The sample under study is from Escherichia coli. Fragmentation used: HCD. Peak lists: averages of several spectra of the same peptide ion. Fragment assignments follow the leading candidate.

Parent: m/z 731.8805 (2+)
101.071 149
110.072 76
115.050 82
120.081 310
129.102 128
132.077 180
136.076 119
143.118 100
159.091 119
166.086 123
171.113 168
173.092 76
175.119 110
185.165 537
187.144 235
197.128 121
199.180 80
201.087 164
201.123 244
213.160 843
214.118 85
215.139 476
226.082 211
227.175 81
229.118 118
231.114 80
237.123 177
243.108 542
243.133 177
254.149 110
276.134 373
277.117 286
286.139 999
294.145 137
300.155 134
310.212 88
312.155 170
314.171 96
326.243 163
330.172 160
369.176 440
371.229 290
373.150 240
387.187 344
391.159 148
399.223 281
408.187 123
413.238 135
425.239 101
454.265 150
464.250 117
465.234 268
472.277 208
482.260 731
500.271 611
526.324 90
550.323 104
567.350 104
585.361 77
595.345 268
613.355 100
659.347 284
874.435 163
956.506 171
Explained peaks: 166.086: y1+ +F | 294.145: y2+ +Q | 408.187: y3+ +N | 213.160: b2+ +VL | 326.243: b3+ +I | 526.324: b5+ +EA | 956.506: b9+ | 276.134: y2-H2O+ | 277.117: y2-NH3+ | 391.159: y3-NH3+ | 185.165: a2+ | 314.171: internal IEA | 101.071: imm Q | 120.081: imm F
Possible peptides:
* VLIEATSNQVNQF | 98%
Modified residues: none | Chemical formula: C64H103N17O22 | Theoretical neutral mass: 1461.7464 Da | Bond coverage: 7 of 12 | Taxon: Escherichia coli | Order taken from the database: V1-L2, E4-A5, T6-Q9